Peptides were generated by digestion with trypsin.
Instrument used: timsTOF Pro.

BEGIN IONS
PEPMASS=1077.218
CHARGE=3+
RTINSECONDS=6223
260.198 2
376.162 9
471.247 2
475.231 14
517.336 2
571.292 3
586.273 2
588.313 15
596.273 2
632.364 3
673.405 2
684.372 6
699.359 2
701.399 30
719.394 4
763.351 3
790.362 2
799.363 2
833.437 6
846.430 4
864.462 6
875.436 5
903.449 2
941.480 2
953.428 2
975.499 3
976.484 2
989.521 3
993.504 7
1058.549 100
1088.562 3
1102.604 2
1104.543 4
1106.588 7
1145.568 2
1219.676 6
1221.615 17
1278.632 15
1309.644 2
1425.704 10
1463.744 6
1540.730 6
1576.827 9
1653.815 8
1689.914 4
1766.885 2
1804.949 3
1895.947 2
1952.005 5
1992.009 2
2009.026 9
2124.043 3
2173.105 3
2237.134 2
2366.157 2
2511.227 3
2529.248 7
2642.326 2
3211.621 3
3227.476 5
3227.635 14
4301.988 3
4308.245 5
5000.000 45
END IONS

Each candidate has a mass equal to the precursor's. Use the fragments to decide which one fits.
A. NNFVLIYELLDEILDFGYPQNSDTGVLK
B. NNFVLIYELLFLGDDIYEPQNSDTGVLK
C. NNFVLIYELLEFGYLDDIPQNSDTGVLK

A, which is NNFVLIYELLDEILDFGYPQNSDTGVLK. Looking at matched b and y ions, we get 32 for A, 22 for B and 21 for C.

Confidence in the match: confident
What each peak is:
* 260.198 = y2
* 376.162 = b3
* 471.247 = int ELLD
* 475.231 = b4
* 517.336 = y5
* 571.292 = b5-NH3
* 588.313 = b5
* 632.364 = y6
* 673.405 = a6
* 684.372 = b6-NH3
* 701.399 = b6
* 719.394 = y7
* 833.437 = y8
* 864.462 = b7
* 875.436 = y16-NH3^2+
* 975.499 = b8-H2O
* 976.484 = b8-NH3
* 993.504 = b8
* 1058.549 = y10
* 1106.588 = b9
* 1219.676 = b10
* 1221.615 = y11
* 1278.632 = y12
* 1425.704 = y13
* 1463.744 = b12
* 1540.730 = y14
* 1576.827 = b13
* 1653.815 = y15
* 1689.914 = b14
* 1766.885 = y16
* 1804.949 = b15
* 1895.947 = y17
* 1952.005 = b16
* 1992.009 = b17-NH3
* 2009.026 = b17
* 2124.043 = y19
* 2237.134 = y20
* 2511.227 = b21
* 2529.248 = y22
* 2642.326 = y23